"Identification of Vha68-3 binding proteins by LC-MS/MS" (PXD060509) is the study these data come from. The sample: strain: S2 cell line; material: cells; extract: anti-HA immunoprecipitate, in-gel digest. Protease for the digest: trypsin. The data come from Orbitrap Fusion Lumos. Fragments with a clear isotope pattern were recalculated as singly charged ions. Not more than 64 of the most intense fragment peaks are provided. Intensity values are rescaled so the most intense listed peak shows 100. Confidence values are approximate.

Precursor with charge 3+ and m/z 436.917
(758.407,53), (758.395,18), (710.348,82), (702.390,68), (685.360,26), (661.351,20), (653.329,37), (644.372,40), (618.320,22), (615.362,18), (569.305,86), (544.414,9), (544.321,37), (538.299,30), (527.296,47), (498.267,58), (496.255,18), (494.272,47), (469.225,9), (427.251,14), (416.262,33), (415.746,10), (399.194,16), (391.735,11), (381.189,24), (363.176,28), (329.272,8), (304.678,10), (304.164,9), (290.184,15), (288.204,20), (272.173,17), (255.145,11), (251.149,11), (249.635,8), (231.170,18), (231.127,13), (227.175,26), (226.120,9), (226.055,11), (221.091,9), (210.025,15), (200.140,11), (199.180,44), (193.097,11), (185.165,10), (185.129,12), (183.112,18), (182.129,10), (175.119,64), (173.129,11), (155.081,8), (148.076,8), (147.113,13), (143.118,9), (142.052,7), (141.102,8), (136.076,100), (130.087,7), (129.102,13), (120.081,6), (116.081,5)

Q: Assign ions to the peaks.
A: 175.12 y1, 226.12 b2-H2O, 288.20 y2, 363.18 b3-H2O, 381.19 b3, 416.26 y3, 494.27 b4, 527.30 y4-NH3, 544.32 y4, 615.36 y5, 685.36 y6-NH3, 702.39 y6

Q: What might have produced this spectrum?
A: {"DKHILSAQQLR": "99%"}